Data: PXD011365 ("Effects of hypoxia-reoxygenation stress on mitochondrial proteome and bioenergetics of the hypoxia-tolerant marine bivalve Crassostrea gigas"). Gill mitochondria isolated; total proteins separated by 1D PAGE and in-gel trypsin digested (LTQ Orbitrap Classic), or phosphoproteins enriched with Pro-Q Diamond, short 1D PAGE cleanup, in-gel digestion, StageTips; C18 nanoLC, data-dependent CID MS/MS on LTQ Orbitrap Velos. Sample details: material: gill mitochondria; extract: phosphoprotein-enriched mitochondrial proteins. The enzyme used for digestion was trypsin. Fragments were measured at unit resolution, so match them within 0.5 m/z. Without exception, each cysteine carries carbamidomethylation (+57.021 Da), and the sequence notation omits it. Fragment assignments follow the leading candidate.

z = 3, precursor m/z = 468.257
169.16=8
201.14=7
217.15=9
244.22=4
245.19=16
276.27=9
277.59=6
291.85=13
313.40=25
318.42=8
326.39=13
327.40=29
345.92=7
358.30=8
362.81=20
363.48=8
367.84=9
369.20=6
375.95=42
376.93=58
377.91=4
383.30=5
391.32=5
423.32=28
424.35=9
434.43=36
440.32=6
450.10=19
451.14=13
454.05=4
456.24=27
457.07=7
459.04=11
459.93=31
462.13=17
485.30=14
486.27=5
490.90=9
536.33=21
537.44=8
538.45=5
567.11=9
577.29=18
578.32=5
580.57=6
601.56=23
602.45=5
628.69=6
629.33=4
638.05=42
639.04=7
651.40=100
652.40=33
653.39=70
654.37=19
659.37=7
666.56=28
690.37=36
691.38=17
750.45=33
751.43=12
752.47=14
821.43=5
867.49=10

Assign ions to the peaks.
276.27: y2 +EK
423.32: y3 +F
536.33: y4 +L
651.40: y5 +D
326.39: y5(2+)
750.45: y6 +V
375.95: y6(2+)
821.43: y7 +A
459.93: y8(2+) +P
580.57: y10(2+) +KL
638.05: y11(2+) +D
666.56: y12(2+) +G
244.22: b3 +AGD
485.30: b5 +KL
291.85: b6(2+) +P
653.39: b7 +A
327.40: b7(2+)
752.47: b8 +V
376.93: b8(2+)
867.49: b9 +D
434.43: b9(2+)
490.90: b10(2+) +L
318.42: b7-18(2+)
424.35: y3+i
486.27: b5+i
537.44: y4+i
652.40: y5+i
654.37: b7+i
751.43: y6+i

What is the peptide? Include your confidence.
  AGDKLPAVDLFEK 0.99

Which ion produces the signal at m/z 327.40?
You are looking at b7(2+) at m/z 327.40, which corresponds to the first 7 residues (AGDKLPA), charge 2+.